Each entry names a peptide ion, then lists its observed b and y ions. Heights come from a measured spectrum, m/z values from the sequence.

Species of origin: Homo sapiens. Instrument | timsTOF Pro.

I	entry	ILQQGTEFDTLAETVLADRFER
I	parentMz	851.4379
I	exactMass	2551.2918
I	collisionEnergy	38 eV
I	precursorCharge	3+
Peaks
227.175 ... 80.7 [b2]
304.169 ... 67.5 [y4++]
355.234 ... 80.7 [b3]
397.201 ... 82.5 [y6++]
483.293 ... 67.5 [b4]
540.314 ... 91.2 [b5]
553.801 ... 77.2 [y9++]
607.331 ... 35.1 [y4]
618.323 ... 40.4 [y10++]
641.362 ... 17.5 [b6]
653.841 ... 67.5 [y11++]
760.907 ... 50.9 [y13++]
770.404 ... 37.7 [b7]
793.395 ... 63.1 [y6]
818.420 ... 74.6 [y14++]
891.955 ... 71.9 [y15++]
956.476 ... 79.0 [y16++]
1005.548 ... 42.1 [y8]
1007.000 ... 47.4 [y17++]
1035.510 ... 89.5 [y18++]
1051.542 ... 67.5 [b19++]
1099.540 ... 100.0 [y19++]
1106.595 ... 56.2 [y9]
1163.569 ... 54.4 [y20++]
1189.597 ... 64.0 [b21++]
1220.111 ... 26.3 [y21++]

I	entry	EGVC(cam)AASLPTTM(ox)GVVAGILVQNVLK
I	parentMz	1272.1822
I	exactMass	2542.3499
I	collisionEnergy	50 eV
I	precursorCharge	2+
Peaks
286.140 ... 42.5 [b3]
517.208 ... 100.0 [b5]
588.245 ... 28.7 [b6]
601.367 ... 71.2 [y5]
675.277 ... 37.9 [b7]
700.435 ... 43.7 [y6]
788.361 ... 67.8 [b8]
813.519 ... 66.7 [y7]
983.625 ... 31.0 [y9]
1153.730 ... 39.1 [y11]
1456.856 ... 28.7 [y14]
1560.740 ... 63.2 [b16]

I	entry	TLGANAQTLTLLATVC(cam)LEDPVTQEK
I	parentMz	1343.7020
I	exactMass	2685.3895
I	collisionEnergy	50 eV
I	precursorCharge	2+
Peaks
276.155 ... 39.5 [y2]
404.214 ... 38.6 [y3]
505.262 ... 51.3 [y4]
528.278 ... 35.3 [b6]
656.336 ... 41.2 [b7]
701.383 ... 23.5 [y6]
816.410 ... 44.5 [y7]
870.468 ... 100.0 [b9]
971.516 ... 19.3 [b10]
1058.536 ... 42.0 [y9]
1084.600 ... 11.8 [b11]
1197.684 ... 43.7 [b12]
1218.567 ... 50.4 [y10]
1268.721 ... 52.1 [b13]
1418.683 ... 42.0 [y12]
1602.804 ... 19.3 [y14]

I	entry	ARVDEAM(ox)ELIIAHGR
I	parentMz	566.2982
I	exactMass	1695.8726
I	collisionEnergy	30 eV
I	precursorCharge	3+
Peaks
369.199 ... 29.9 [y3]
395.182 ... 61.1 [b7++]
440.236 ... 26.1 [y4]
459.703 ... 38.2 [b8++]
553.320 ... 87.9 [y5]
642.321 ... 28.7 [b6]
666.405 ... 100.0 [y6]
789.356 ... 40.1 [b7]
813.425 ... 36.3 [y14++]
918.399 ... 32.5 [b8]

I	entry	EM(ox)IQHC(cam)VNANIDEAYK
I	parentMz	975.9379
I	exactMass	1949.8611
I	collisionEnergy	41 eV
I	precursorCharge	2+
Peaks
381.213 ... 100.0 [y3]
510.256 ... 98.3 [y4]
518.228 ... 70.5 [b4]
625.283 ... 59.0 [y5]
655.287 ... 18.0 [b5]
914.386 ... 72.1 [b7]

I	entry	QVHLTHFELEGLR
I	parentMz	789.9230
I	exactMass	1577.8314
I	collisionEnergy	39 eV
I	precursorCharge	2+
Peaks
228.134 ... 36.4 [b2]
345.224 ... 76.9 [y3]
365.193 ... 100.0 [b3]
474.267 ... 62.0 [y4]
478.277 ... 46.3 [b4]
579.325 ... 23.1 [b5]
587.351 ... 26.4 [y5]
716.384 ... 54.5 [b6]
716.394 ... 31.4 [y6]
863.452 ... 20.7 [b7]
863.462 ... 41.3 [y7]
1000.521 ... 41.3 [y8]
1101.569 ... 28.1 [y9]
1214.653 ... 57.0 [y10]
1351.712 ... 44.6 [y11]

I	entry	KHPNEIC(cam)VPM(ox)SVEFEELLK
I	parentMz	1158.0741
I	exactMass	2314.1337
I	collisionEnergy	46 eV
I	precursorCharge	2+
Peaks
260.197 ... 40.0 [y2]
373.281 ... 100.0 [y3]
502.324 ... 26.1 [y4]
606.299 ... 9.6 [b5]
631.366 ... 57.4 [y5]
719.383 ... 36.5 [b6]
778.435 ... 22.6 [y6]
879.414 ... 12.2 [b7]
907.477 ... 26.1 [y7]
978.483 ... 23.5 [b8]
1093.578 ... 9.6 [y9]
1337.666 ... 8.7 [y11]

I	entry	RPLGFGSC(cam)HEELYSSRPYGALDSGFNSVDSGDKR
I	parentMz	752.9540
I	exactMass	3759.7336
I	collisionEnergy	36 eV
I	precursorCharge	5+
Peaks
281.651 ... 27.0 [y5++]
303.214 ... 17.6 [y2]
388.698 ... 39.3 [y7++]
418.241 ... 6.9 [y3]
424.267 ... 12.3 [b4]
432.215 ... 14.9 [y8++]
475.262 ... 10.7 [y4]
489.236 ... 13.8 [y9++]
506.743 ... 23.0 [b9++]
562.294 ... 32.4 [y5]
562.770 ... 20.1 [y10++]
571.264 ... 37.5 [b10++]
571.335 ... 7.7 [b5]
591.281 ... 6.9 [y11++]
628.357 ... 11.1 [b6]
634.797 ... 10.7 [y12++]
635.785 ... 20.9 [b11++]
677.321 ... 100.0 [y6]
692.310 ... 14.9 [y13++]
692.327 ... 34.9 [b12++]
715.389 ... 11.3 [b7]
773.859 ... 7.3 [b13++]
776.390 ... 20.3 [y7]
817.375 ... 8.4 [b14++]
863.422 ... 18.6 [y8]
875.419 ... 6.1 [b8]
938.942 ... 4.8 [b16++]
977.465 ... 4.6 [y9]
987.468 ... 9.6 [b17++]
1012.478 ... 7.9 [b9]
1124.533 ... 15.1 [y10]
1133.029 ... 8.2 [b20++]
1181.555 ... 13.4 [y11]
1189.571 ... 11.3 [b21++]
1247.084 ... 10.0 [b22++]
1290.600 ... 5.6 [b23++]
1319.111 ... 9.8 [b24++]
1392.645 ... 9.4 [b25++]
1496.698 ... 14.4 [y14]

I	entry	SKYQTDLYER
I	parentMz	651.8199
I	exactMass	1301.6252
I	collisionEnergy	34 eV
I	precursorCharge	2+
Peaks
216.134 ... 36.8 [b2]
379.198 ... 80.9 [b3]
467.225 ... 76.5 [y3]
580.309 ... 100.0 [y4]
695.336 ... 38.2 [y5]
723.331 ... 80.9 [b6]
796.384 ... 82.4 [y6]
836.415 ... 95.6 [b7]
924.442 ... 16.2 [y7]
1087.505 ... 48.5 [y8]